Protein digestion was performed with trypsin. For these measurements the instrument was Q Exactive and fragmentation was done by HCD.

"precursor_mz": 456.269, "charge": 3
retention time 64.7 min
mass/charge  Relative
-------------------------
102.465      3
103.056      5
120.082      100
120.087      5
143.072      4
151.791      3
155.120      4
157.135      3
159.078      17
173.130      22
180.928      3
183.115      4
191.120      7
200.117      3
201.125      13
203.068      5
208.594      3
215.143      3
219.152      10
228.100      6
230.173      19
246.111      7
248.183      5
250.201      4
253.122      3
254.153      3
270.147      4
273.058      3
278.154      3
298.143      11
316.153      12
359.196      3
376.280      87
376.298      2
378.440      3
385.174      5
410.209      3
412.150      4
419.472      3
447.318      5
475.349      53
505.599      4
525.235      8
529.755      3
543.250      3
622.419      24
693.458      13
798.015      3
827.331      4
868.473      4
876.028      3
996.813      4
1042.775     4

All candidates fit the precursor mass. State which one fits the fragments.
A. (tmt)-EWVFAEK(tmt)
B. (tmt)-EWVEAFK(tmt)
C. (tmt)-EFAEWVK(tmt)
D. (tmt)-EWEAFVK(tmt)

The answer is D. Count of matched b and y ions: 1 for A, 1 for B, 2 for C and 4 for D.

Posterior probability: 85%
Matched peaks: immonium F at 120.082; y1+ at 376.280; y2+ at 475.349; y3+ at 622.419; y4+ at 693.458